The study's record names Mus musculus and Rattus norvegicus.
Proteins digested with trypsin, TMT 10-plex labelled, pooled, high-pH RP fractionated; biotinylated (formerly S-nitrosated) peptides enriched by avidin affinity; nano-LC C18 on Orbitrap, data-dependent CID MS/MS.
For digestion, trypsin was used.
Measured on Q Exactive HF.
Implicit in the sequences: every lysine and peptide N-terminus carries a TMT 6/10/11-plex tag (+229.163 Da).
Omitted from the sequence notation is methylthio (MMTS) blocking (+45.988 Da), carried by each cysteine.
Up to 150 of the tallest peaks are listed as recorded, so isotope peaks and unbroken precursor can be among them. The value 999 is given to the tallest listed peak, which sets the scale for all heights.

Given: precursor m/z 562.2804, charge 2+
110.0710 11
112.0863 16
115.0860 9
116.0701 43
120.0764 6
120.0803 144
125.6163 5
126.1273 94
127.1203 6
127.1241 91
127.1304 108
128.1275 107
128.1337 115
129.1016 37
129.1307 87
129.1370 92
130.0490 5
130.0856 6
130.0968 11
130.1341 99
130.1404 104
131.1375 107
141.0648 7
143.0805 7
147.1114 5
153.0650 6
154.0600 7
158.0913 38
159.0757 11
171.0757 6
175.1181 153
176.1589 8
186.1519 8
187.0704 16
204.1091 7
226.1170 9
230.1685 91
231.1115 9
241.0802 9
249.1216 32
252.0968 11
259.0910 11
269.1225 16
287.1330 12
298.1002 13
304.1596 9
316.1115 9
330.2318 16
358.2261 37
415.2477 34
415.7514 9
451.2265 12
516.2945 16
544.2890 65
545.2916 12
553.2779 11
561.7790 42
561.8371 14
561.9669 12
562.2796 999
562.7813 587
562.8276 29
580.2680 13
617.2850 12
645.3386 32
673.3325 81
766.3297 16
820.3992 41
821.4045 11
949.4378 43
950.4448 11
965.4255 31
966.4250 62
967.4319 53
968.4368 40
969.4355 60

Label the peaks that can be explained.
562.2796,precursor(2+)
562.7813,precursor(2+) M+1
175.1181,y1
120.0803,immonium F
128.1337,reporter
127.1304,reporter
131.1375,reporter
128.1275,reporter
130.1404,reporter
130.1341,reporter
126.1273,reporter
129.1370,reporter
230.1685,cleaved tag
127.1241,reporter
129.1307,reporter
673.3325,b4
544.2890,b3
949.4378,b6
820.3992,b5
158.0913,y1-17
358.2261,b1
415.2477,b2
645.3386,a4
330.2318,a1
516.2945,a3
112.0863,immonium R-17
766.3297,y6
187.0704,GE internal
580.2680,y4
298.1002,GEE-18 internal
287.1330,y2-17
451.2265,y3
545.2916,b3 M+1
259.0910,EE internal
159.0757,GE-28 internal
553.2779,precursor-18(2+)
821.4045,b5 M+1
950.4448,b6 M+1
304.1596,y2
241.0802,EE-18 internal
316.1115,GEE internal
127.1203,reporter

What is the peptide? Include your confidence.
QGEEFER (confidence 99%)

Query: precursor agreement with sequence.
Theoretical m/z 562.2827; mass error -4.1 ppm.

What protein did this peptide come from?
Adenylate kinase isoenzyme 1 (Ak1, P39069, Rattus norvegicus), residues 101 to 107 (not unique: other genes encoding it, 1).

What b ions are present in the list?
b1, b2, b3, b4, b5 and b6.